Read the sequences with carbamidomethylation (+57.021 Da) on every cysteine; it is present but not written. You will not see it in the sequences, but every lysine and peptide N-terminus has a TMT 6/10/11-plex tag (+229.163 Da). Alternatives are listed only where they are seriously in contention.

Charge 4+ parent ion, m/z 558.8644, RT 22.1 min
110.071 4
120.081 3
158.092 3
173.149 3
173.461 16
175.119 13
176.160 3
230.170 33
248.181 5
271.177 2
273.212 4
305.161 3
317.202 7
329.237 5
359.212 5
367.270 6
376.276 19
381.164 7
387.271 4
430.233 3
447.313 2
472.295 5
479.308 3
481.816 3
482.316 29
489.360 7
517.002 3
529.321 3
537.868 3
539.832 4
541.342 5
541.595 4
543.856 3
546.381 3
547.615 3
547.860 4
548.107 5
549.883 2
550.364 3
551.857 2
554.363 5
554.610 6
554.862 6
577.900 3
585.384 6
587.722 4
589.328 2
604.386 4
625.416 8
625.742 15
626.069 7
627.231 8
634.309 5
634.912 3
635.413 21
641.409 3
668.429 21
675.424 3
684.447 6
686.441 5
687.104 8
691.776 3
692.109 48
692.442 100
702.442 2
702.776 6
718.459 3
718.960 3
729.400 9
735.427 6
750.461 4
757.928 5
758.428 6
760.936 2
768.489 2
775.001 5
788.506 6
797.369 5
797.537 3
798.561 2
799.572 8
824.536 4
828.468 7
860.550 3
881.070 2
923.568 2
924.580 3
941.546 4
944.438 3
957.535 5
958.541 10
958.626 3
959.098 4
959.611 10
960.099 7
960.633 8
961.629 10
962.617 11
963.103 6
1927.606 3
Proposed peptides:
- EIIVIKDTEKK - 0.99
Modified residues: only the fixed ones | Chemical formula: C91[13C]16H186N18[15N]4O27 | Calculated monoisotopic mass: 2231.4276 Da | Intensity explained: 27% | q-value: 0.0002 | From protein: A-kinase anchor protein 4 (AKAP4, Q5JQC9) | Position in protein: 78-88 | Order not fixed by the main ion series: T8-E9
Ion assignments: 376.276 (y1) | 367.270 (y2(2+)) | 482.316 (y4(2+)) | 539.832 (y5(2+)) | 718.459 (y6(2+)) | 479.308 (y6(3+)) | 775.001 (y7(2+)) | 517.002 (y7(3+)) | 824.536 (y8(2+)) | 881.070 (y9(2+)) | 587.722 (y9(3+)) | 625.416 (y10(3+)) | 359.212 (b1) | 472.295 (b2) | 585.384 (b3) | 684.447 (b4) | 797.537 (b5) | 577.900 (b6(2+)) | 635.413 (b7(2+)) | 750.461 (b9(2+)) | 554.363 (precursor-H2O(4+)) | 554.610 (precursor-NH3(4+)) | 230.170 (intact tag) | 554.862 (precursor-NH3(4+) 13C) | 718.960 (y6(2+) 13C)

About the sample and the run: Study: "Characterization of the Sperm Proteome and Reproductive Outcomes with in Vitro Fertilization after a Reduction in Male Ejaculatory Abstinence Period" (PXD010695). Species sampled: Homo sapiens. The sample: material: sperm from semen; clinical group: normal. For digestion, trypsin was used. The peptide ions were fragmented by HCD; the mass spectrometer was Orbitrap Fusion.